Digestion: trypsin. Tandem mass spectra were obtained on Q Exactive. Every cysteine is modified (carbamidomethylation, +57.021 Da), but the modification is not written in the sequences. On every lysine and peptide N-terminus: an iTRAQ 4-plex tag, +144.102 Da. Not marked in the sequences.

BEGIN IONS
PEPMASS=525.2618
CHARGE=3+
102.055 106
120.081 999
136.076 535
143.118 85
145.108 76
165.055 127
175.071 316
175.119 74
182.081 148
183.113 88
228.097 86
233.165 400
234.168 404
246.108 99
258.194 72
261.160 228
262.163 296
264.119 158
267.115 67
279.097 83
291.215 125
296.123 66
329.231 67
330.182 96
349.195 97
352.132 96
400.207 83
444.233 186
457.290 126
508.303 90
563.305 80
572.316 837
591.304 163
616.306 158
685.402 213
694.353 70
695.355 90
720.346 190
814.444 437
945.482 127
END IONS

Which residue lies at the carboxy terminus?
Y (tyrosine).

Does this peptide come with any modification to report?
No.

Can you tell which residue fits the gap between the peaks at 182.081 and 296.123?
It works out to 114.042, which fits asparagine (N) (residue mass 114.043).

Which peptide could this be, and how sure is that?
IAQDLEMYGINY
ID confidence: very high, 99%
Also possible: none found

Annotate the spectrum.
y1 (182.081), y2 (296.123), b1 (258.194), b2 (329.231), b3 (457.290), b4 (572.316), b5 (685.402), b6 (814.444), b7 (945.482), y2-NH3 (279.097), MYG internal (352.132), Imm-E (102.055), Imm-Y (136.076), cleaved tag (145.108)

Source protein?
Ezrin (Ezr, P26040), residues 194 to 205.

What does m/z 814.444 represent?
The annotation at m/z 814.444 is b6, which stands for the first 6 residues (IAQDLE), charge 1+.

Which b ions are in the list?
b1, b2, b3, b4, b5, b6 and b7.